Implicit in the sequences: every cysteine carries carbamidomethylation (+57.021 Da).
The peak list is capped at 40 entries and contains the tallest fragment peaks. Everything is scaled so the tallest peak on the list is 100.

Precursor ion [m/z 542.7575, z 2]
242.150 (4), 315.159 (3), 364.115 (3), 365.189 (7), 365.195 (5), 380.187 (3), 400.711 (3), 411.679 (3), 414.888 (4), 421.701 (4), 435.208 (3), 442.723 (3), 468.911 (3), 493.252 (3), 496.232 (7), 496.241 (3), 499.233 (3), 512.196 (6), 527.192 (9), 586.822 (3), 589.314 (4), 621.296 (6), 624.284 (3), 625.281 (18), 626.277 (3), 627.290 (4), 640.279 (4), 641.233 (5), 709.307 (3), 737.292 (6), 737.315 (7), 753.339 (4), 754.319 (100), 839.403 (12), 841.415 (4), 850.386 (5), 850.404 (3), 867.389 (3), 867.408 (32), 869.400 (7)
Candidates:
1. LNHMEEIQA | 95%
Modified residues: none
Chemical formula: C45H73N13O16S
Theoretical neutral mass: 1083.5019 Da
Mass error: -1.3 ppm
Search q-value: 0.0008
Source protein: F420-non-reducing hydrogenase vhc iron-sulfur subunit D (NEF87_002029, A0ABY6HQH3)
Protein positions: 142-150
Taxon: Candidatus Lokiarchaeum
Neutral mass: 1083.500 Da
Peaks accounted for:
internal-IQ 242.15
b3 365.20
b4 496.23
internal-NHME 512.20
internal-HMEE 527.19
b5 625.28
b6-NH3 737.29
b6 754.32
b7-NH3 850.39
b7 867.41

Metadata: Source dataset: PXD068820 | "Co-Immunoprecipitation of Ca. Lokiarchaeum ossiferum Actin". The sample is from Candidatus Lokiarchaeum ossiferum. Sample details: material: formaldehyde-crosslinked cell lysate; treatment: anti-Lokiactin antibody pull-down; extract: immunoprecipitation, on-bead digest. Cleavage enzyme: trypsin. The data come from timsTOF HT.